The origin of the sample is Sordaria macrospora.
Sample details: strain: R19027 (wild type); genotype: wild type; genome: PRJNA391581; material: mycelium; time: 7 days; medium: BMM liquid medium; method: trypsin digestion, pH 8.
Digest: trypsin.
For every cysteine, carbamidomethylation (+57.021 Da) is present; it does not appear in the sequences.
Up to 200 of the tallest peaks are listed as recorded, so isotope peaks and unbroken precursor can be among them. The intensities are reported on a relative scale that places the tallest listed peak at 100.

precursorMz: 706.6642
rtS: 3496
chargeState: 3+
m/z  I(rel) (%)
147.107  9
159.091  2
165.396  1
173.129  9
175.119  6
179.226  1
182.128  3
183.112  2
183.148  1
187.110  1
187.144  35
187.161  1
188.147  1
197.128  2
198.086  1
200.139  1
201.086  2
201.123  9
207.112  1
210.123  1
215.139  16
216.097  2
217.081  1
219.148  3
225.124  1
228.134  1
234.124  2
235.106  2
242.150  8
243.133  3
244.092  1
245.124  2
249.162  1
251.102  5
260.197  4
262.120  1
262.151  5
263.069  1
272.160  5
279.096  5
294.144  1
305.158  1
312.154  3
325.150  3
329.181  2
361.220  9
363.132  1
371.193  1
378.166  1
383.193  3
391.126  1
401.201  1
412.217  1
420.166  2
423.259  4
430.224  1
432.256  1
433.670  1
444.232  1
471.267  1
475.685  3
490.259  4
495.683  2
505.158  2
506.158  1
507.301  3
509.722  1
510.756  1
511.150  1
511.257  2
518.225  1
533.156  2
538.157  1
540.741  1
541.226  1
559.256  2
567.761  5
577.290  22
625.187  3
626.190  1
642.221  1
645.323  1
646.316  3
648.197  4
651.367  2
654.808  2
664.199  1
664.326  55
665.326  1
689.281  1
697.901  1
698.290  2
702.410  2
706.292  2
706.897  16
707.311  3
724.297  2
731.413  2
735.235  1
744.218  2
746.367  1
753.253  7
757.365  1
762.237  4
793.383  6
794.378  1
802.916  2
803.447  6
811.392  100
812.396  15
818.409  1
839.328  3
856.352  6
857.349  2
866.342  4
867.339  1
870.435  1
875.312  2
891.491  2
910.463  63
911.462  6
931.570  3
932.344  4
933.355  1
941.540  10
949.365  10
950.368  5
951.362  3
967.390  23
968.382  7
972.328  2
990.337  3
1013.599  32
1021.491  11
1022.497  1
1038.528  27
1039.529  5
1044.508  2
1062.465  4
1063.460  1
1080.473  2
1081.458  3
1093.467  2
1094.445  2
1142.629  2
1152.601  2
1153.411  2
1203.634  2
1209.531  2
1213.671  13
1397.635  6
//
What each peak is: 175.119 (y1+ +R), 262.151 (y2+ +S), 361.220 (y3+ +V), 490.259 (y4+ +E), 577.290 (y5+ +S), 664.326 (y6+ +S), 811.392 (y7+ +F), 910.463 (y8+ +V), 1038.528 (y9+ +Q), 215.139 (b2+ +TI), 329.181 (b3+ +N), 430.224 (b4+ +T), 724.297 (b6+ +M(+15.99)M(+15.99)), 839.328 (b7+ +D), 967.390 (b8+ +Q), 1080.473 (b9+ +L), 245.124 (y2-NH3+), 646.316 (y6-H2O+), 793.383 (y7-H2O+), 1021.491 (y9-NH3+), 510.756 (y9-H2O++), 511.257 (y9-NH3++), 197.128 (b2-H2O+), 312.154 (b3-NH3+), 412.217 (b4-H2O+), 559.256 (b5-H2O+), 949.365 (b8-H2O+), 1062.465 (b9-H2O+), 187.144 (a2+), 198.086 (NT-H2O internal), 200.139 (IN-CO internal), 207.112 (FS-CO internal), 216.097 (NT internal), 217.081 (SE internal), 228.134 (IN internal), 235.106 (FS internal), 242.150 (QL internal), 244.092 (DQ internal), 263.069 (M(+15.99)D internal), 363.132 (NTM(+15.99) internal), 391.126 (M(+15.99)DQ internal), 511.150 (TM(+15.99)M(+15.99)D internal), 188.147 (a2+ iso1), 665.326 (y6+ iso1), 812.396 (y7+ iso1), 911.462 (y8+ iso1), 950.368 (b8-H2O+ iso1), 1022.497 (y9-NH3+ iso1), 1039.529 (y9+ iso1), 1063.460 (b9-H2O+ iso1)
Match: TINTM(+15.99)M(+15.99)DQLQVFSSEVSR, firm
Elemental formula: C87H144N24O33S2
Monoisotopic mass: 2116.9769 Da
Intensity explained: 61%
Bond coverage: 15 of 17
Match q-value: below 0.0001